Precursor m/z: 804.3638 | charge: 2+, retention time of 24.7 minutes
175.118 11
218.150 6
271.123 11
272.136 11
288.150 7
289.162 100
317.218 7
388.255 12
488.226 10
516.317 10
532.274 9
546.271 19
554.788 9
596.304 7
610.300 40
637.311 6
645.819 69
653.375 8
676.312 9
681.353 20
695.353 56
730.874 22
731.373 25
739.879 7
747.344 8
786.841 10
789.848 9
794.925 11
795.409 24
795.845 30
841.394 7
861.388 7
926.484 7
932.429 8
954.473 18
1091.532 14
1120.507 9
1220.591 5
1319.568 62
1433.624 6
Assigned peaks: 175.118 y1 +R; 289.162 y2 +N; 1120.507 y11; 288.150 b2 +MR; 488.226 b4 +AE; 676.312 b6 +ST; 747.344 b7 +A; 861.388 b8 +N; 932.429 b9 +A; 1319.568 b13; 1433.624 b14 +N; 272.136 y2-17; 271.123 b2-17; 795.845 precursor-17^2+
Proposed sequence: MRAESTANAGQSDNR (99%)
PTMs: none
Formula: C60H102N24O26S
Calculated monoisotopic mass: 1606.7118 Da
Cleavages seen: 8 of 14
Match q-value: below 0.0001
Order taken from the database: M1-R2, A3-E4, S5-T6, G10-D13
Another precursor seems to contribute: RGSNTTSHLHQAVAK, 2+, precursor 803.92. Ions: 218.150 y2; 317.218 y3; 388.255 y4; 516.317 y5; 653.375 y6; 841.394 b8; 954.473 b9; 1091.532 b10

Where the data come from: The study covers Homo sapiens and Mus musculus. Protease: trypsin. Data acquired on Q Exactive.